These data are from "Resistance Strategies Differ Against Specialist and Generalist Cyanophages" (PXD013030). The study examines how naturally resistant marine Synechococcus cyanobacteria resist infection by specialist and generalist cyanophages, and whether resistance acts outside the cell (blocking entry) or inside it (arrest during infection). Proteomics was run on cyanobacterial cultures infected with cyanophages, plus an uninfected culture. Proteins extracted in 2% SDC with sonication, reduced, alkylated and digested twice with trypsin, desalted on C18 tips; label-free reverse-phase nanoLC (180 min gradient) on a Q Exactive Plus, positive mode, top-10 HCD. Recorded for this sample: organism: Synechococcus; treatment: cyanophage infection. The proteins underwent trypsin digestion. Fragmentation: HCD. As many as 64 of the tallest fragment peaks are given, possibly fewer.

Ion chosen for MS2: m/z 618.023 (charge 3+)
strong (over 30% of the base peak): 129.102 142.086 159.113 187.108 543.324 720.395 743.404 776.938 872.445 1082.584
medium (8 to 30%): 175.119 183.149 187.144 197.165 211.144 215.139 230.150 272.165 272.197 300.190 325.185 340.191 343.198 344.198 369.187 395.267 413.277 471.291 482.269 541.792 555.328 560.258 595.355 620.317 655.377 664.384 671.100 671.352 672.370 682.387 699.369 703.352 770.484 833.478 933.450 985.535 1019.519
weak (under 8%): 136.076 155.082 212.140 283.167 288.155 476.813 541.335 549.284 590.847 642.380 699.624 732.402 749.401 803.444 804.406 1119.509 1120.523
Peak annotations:
mz,ion
175.119,y1 +R
543.324,y5
272.165,y5^2+
672.370,y6 +E
743.404,y7 +A
872.445,y8 +E
985.535,y9 +L
1082.584,y10 +P
541.792,y10^2+
720.395,y14^2+
776.938,y15^2+ +I
833.478,y16^2+ +L
300.190,b2 +K(cm)L
413.277,b3 +I
541.335,b5 +GA
642.380,b6 +T
770.484,b7 +K
555.328,b10^2+ +PLE
590.847,b11^2+ +A
655.377,b12^2+ +E
732.402,b14^2+ +PG
283.167,b2-NH3
142.086,b2-NH3^2+
395.267,b3-H2O
159.113,a1
272.197,a2
155.082,int PG
183.149,int PL-CO
187.144,int TI-CO
211.144,int PL
212.140,int TK-H2O
215.139,int TI
230.150,int TK
343.198,int IGAT
Top candidate: K(cm)LIGATKPLEAEPGTIR, 0.75; anything else, 0.25
Neutral mass: 1851.047 Da